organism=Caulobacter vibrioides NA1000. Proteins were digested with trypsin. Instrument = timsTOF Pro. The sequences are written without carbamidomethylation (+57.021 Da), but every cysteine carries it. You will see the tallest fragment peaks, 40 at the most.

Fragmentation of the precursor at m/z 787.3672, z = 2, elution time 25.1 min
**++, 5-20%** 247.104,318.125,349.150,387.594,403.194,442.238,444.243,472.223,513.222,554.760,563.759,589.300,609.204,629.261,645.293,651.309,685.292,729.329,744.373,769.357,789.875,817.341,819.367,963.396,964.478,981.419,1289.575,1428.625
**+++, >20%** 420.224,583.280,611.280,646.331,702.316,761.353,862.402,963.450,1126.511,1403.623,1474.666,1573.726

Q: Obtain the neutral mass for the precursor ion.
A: Multiplying (m/z − 1.00728) by 2 gives a neutral mass of 1572.720 Da.

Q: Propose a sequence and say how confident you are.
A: VAGGYYTTDGFSAHK (confidence 99%)

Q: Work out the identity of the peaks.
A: 1573.726 = p | 963.450 = y9 | 1403.623 = y13 | 1474.666 = y14 | 862.402 = y8 | 1126.511 = y10 | 761.353 = y7 | 702.316 = y13²⁺ | 646.331 = y6 | 611.280 = b6 | 645.293 = y11²⁺ | 729.329 = y14-NH3²⁺ | 442.238 = y4 | 349.150 = internal-AGGY | 563.759 = y10²⁺ | 1289.575 = y11 | 554.760 = y10-H2O²⁺ | 589.300 = y5

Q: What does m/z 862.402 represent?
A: m/z 862.402 = y8; the last 8 residues (TDGFSAHK), charge 1+.

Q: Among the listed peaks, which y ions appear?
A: y4, y5, y6, y7, y8, y9, y10, y11, y13 and y14.

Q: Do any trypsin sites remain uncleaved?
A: No.